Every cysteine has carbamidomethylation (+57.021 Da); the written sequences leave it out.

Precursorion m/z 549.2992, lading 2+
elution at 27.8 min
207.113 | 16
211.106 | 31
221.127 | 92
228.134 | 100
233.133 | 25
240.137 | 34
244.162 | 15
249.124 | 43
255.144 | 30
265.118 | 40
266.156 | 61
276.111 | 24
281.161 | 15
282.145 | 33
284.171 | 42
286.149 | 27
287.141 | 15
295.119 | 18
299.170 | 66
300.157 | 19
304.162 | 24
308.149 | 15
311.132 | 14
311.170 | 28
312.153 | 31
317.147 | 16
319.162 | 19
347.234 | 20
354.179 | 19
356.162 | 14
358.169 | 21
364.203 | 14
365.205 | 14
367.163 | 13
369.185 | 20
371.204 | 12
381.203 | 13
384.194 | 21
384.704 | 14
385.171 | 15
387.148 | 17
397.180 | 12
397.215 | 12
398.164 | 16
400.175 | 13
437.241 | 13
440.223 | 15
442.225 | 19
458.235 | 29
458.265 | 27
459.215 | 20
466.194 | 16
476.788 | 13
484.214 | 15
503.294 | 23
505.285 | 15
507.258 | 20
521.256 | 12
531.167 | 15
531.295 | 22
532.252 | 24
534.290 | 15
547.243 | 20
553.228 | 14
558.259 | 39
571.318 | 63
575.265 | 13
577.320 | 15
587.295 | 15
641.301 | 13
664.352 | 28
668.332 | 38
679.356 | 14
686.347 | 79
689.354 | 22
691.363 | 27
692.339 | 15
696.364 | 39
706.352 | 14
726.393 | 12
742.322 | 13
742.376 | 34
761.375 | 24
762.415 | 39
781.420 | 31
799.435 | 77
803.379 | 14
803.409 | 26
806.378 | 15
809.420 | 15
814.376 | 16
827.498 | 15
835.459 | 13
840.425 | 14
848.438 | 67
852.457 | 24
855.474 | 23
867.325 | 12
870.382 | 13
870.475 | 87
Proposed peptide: NLAIDISSHK
Reliability: 0.99
PTMs: none
Precursor mass error: -3.5 ppm
Share of listed intensity explained: 31%
Bond coverage: 7 of 9
Precursor neutral mass: 1096.584 Da
Order not fixed by the main ion series: N1-L2, H9-K10
Peak identities: 284.171 = y2 +HK; 371.204 = y3 +S; 458.235 = y4 +S; 571.318 = y5 +I; 686.347 = y6 +D; 799.435 = y7 +I; 870.475 = y8 +A; 228.134 = b2 +NL; 299.170 = b3 +A; 354.179 = y3-NH3; 440.223 = y4-H2O; 668.332 = y6-H2O; 781.420 = y7-H2O; 852.457 = y8-H2O; 211.106 = b2-NH3; 281.161 = b3-H2O; 282.145 = b3-NH3; 300.157 = internal AID

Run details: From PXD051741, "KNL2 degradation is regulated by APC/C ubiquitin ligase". Sample organism: Arabidopsis thaliana. Conditions of this sample: extract: IgG bead affinity purification, in-gel tryptic digest. Digestion enzyme: trypsin. Measured on maXis.